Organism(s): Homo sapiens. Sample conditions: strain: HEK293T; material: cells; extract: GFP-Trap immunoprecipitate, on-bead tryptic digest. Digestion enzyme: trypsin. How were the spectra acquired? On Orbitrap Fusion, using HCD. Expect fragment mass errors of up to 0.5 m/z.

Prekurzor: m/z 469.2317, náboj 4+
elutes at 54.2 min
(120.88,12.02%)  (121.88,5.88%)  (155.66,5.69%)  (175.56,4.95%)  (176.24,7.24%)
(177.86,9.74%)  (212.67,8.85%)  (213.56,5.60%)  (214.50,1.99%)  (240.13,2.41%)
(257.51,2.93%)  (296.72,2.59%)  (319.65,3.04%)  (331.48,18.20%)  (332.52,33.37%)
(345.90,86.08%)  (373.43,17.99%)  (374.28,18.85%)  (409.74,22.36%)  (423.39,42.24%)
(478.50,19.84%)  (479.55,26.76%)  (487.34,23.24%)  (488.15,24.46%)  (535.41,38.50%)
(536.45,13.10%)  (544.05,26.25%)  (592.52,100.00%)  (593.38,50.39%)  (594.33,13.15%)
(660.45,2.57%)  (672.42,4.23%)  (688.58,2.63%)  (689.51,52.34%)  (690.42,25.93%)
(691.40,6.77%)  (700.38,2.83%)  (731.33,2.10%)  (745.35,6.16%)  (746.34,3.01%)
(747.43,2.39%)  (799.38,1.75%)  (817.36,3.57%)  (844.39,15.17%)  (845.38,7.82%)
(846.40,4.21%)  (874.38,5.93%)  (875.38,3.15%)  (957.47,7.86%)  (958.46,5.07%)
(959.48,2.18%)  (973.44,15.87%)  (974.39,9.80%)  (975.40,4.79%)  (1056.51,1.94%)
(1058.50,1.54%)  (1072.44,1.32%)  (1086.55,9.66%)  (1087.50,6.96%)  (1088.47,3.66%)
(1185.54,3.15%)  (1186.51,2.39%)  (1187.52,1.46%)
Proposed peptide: LC[Glutathione]SAHGVLVPGGFGVR
Estimated probability: 0.85
Other candidates: none close
Modifications: glutathionylation on C2 | Molecular formula: C80H128N24O24S2 | Monoisotopic mass: 1872.8975 Da | Error: +0.1 ppm | Intensity explained: 44% | Bond coverage: 9 of 15 | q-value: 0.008 | Taxon: Homo sapiens | Observed mass: 1872.898 Da | Order not shown by the fragments: L1-H5, G14-R16
Annotation:
(120.88,12.02%)[unknown]  (121.88,5.88%)[unknown]  (155.66,5.69%)[unknown]  (175.56,4.95%)[unknown]  (176.24,7.24%)[unknown]
(177.86,9.74%)[unknown]  (212.67,8.85%)[unknown]  (213.56,5.60%)[unknown]  (214.50,1.99%)[unknown]  (240.13,2.41%)[unknown]
(257.51,2.93%)[unknown]  (296.72,2.59%)[unknown]  (319.65,3.04%)[unknown]  (331.48,18.20%)[y3]  (332.52,33.37%)[unknown]
(345.90,86.08%)[unknown]  (373.43,17.99%)[unknown]  (374.28,18.85%)[unknown]  (409.74,22.36%)[unknown]  (423.39,42.24%)[unknown]
(478.50,19.84%)[y4]  (479.55,26.76%)[unknown]  (487.34,23.24%)[b7^2]  (488.15,24.46%)[unknown]  (535.41,38.50%)[y5]
(536.45,13.10%)[y5 13C]  (544.05,26.25%)[b8^2]  (592.52,100.00%)[y6]  (593.38,50.39%)[unknown]  (594.33,13.15%)[unknown]
(660.45,2.57%)[unknown]  (672.42,4.23%)[y7-NH3]  (688.58,2.63%)[unknown]  (689.51,52.34%)[y7]  (690.42,25.93%)[y7 13C]
(691.40,6.77%)[unknown]  (700.38,2.83%)[unknown]  (731.33,2.10%)[unknown]  (745.35,6.16%)[unknown]  (746.34,3.01%)[unknown]
(747.43,2.39%)[unknown]  (799.38,1.75%)[unknown]  (817.36,3.57%)[b5]  (844.39,15.17%)[unknown]  (845.38,7.82%)[unknown]
(846.40,4.21%)[unknown]  (874.38,5.93%)[b6]  (875.38,3.15%)[b6 13C]  (957.47,7.86%)[unknown]  (958.46,5.07%)[unknown]
(959.48,2.18%)[unknown]  (973.44,15.87%)[b7]  (974.39,9.80%)[b7 13C]  (975.40,4.79%)[unknown]  (1056.51,1.94%)[unknown]
(1058.50,1.54%)[unknown]  (1072.44,1.32%)[unknown]  (1086.55,9.66%)[b8]  (1087.50,6.96%)[b8 13C]  (1088.47,3.66%)[unknown]
(1185.54,3.15%)[b9]  (1186.51,2.39%)[b9 13C]  (1187.52,1.46%)[unknown]